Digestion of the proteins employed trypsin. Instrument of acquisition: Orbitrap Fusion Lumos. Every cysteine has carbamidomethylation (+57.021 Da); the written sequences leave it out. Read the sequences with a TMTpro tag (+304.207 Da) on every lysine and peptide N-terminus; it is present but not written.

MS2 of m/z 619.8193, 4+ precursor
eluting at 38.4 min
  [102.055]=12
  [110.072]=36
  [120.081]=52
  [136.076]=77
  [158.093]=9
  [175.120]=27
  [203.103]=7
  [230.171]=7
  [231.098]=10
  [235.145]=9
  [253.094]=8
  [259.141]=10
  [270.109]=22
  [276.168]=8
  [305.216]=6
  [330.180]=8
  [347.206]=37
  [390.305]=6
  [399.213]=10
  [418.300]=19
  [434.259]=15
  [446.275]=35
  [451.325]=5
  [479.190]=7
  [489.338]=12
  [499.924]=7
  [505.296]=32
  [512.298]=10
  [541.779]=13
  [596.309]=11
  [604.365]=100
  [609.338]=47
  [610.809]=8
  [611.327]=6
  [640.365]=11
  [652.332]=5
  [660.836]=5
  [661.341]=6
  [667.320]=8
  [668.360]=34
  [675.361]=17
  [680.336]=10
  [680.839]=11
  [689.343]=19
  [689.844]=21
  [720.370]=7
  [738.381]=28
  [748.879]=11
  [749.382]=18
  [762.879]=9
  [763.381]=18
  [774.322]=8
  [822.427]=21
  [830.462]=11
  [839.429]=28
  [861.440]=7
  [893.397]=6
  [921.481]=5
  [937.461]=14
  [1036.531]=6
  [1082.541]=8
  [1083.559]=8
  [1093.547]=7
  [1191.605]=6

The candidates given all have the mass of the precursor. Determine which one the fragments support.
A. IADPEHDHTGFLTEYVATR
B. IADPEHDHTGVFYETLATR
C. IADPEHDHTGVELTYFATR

A. Matched b and y ions: 16 for A, 11 for B and 11 for C.

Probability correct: 99%
Labelled peaks: y1 175.120; y2 276.168; y3 347.206; y4 446.275; y5 609.338; y6 738.381; y7 839.429; b1 418.300; b2 489.338; b3 604.365; b5 830.462; b7 1082.541; b7²⁺ 541.779; b9²⁺ 660.836; b10²⁺ 689.343; b11²⁺ 762.879; y1-NH3 158.093; y2-NH3 259.141; y3-NH3 330.180; y6-H2O 720.370; b10-H2O²⁺ 680.336; a1 390.305; internal TE-CO 203.103; internal TE 231.098; internal HD 253.094; internal DPEH 479.190; imm. E 102.055; imm. H 110.072; imm. F 120.081; imm. Y 136.076; intact tag 305.216; b9²⁺ isotope 661.341; b10-H2O²⁺ isotope 680.839; b10²⁺ isotope 689.844